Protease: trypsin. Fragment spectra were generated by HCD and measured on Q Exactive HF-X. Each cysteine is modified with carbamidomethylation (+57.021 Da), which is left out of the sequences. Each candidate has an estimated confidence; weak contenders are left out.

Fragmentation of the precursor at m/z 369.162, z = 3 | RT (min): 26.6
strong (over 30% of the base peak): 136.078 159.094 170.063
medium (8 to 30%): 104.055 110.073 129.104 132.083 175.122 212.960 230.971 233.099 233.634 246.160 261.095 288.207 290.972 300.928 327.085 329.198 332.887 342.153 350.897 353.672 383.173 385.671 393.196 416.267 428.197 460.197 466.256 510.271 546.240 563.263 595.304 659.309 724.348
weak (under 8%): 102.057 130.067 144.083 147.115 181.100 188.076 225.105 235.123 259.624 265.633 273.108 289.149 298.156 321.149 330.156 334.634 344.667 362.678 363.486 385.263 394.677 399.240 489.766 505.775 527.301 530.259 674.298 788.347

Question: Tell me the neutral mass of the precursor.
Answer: M = (m/z − 1.00728) × 3 = 1104.464 Da.

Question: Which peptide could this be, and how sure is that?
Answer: WMEEHM(ox)AR, confident

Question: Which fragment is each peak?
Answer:
mz,ion
175.122,y1
246.160,y2
393.196,y3
530.259,y4
265.633,y4(2+)
659.309,y5
330.156,y5(2+)
788.347,y6
394.677,y6(2+)
460.197,y7(2+)
329.198,y3-CH4SO
466.256,y4-CH4SO
233.634,y4-CH4SO(2+)
595.304,y5-CH4SO
298.156,y5-CH4SO(2+)
321.149,y5-H2O(2+)
724.348,y6-CH4SO
362.678,y6-CH4SO(2+)
385.671,y6-H2O(2+)
428.197,y7-CH4SO(2+)
363.486,parent-NH3(3+)
102.057,Imm-E
104.055,Imm-M
110.073,Imm-H
159.094,Imm-W

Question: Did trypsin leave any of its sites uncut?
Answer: Missed cleavages: none.

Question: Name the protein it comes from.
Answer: Putative pyruvate oxidase, thiamin-dependent, FAD-binding (BTBSAS_160025, A0A2X0Q197, Brochothrix thermosphacta), residues 347 to 354 (shared; other genes: 1).

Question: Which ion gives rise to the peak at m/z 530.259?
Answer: m/z 530.259 is due to y4, that is, the last 4 residues (HMAR), charge 1+.

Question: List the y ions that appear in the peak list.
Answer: y1, y2, y3, y4, y5, y6 and y7.